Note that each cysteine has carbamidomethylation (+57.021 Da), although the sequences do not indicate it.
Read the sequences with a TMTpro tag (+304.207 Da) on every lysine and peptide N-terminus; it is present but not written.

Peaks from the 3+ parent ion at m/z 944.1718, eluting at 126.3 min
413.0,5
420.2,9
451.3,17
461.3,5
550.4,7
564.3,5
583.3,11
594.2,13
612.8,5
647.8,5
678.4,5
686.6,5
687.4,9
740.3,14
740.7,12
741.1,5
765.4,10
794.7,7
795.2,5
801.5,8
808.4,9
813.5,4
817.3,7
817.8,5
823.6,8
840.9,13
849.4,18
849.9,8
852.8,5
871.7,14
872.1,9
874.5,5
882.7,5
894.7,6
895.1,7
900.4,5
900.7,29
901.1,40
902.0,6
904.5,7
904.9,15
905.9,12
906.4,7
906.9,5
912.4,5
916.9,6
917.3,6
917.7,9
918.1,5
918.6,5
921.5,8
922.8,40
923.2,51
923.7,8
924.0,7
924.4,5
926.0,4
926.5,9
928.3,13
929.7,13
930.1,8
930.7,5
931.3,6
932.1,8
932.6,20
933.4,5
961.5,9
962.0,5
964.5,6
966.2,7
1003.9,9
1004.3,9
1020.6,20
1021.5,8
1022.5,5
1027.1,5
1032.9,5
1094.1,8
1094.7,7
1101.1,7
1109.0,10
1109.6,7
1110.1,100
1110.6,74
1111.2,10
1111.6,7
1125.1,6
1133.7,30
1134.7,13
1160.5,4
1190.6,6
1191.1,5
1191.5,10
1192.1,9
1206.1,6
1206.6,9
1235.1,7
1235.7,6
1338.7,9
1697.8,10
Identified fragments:
y1 +K 451.3
y2 +V 550.4
y3 +H 687.4
y4 +N 801.5
y5 +Y 964.5
y11 1697.8
y11²⁺ 849.4
y17²⁺ 1206.1
b1 +D 420.2
b2 +Y 583.3
b4 +PQ 808.4
b5 +L 921.5
b6 +V 1020.6
b7 +L 1133.7
b17²⁺ 1190.6
b5-NH3 904.5
y11-NH3²⁺ or y11-H2O²⁺ 840.9
b6 13C 1021.5
b7 13C 1134.7
Peptide: DYPQLVLPNFDM(ox)LYNHVK (near certain)
Modified residues: oxidation on M12
Elemental formula: C119[13C]14H202N26[15N]4O35S
Theoretical neutral mass: 2829.5021 Da
Error: -3.0 ppm
Intensity explained: 19%
Bonds covered: 11 of 17
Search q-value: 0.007
From protein: Exportin-5 (XPO5, Q9HAV4)
Species: Homo sapiens
Observed mass: 2829.494 Da
Residues whose order the peaks leave open: P3-Q4, P8-L13

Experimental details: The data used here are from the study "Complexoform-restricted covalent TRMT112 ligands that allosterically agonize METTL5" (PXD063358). Sampled organism(s): Homo sapiens. Proteins were subjected to digestion with trypsin. Fragmentation method: CID. MS2 resolution: low (0.5 m/z tolerance).